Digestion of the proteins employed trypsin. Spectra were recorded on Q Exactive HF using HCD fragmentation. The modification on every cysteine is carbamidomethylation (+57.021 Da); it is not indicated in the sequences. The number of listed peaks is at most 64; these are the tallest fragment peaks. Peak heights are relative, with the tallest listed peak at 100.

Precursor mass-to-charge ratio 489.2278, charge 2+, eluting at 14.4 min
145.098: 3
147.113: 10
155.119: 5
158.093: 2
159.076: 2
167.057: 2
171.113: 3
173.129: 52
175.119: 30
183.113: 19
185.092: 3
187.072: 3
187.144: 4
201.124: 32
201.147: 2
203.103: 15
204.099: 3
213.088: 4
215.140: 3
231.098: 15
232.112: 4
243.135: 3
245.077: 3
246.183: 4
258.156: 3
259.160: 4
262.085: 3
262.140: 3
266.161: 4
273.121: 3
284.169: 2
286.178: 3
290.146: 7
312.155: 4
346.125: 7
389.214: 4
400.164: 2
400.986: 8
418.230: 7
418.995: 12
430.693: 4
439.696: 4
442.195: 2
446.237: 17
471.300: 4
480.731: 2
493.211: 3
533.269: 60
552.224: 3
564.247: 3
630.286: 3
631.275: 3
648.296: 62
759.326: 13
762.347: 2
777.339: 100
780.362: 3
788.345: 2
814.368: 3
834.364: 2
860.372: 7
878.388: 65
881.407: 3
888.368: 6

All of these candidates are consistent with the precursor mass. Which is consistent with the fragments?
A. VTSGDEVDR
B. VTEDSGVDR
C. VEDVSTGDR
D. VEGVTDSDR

VTEDSGVDR, candidate B. Count the b and y ions that match: 7 for A, 10 for B, 4 for C and 4 for D.

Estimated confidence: 99%
Peak annotations: {"175.119": "y1", "290.146": "y2", "389.214": "y3", "446.237": "y4", "533.269": "y5", "648.296": "y6", "777.339": "y7", "878.388": "y8", "439.696": "y8(2+)", "201.124": "b2", "158.093": "y1-17", "273.121": "y2-17", "630.286": "y6-18", "631.275": "y6-17", "759.326": "y7-18", "860.372": "y8-18", "430.693": "y8-18(2+)", "183.113": "b2-18", "312.155": "b3-18", "173.129": "a2", "203.103": "internal-TE-28", "213.088": "internal-TE-18", "231.098": "internal-TE", "245.077": "internal-ED", "346.125": "internal-TED"}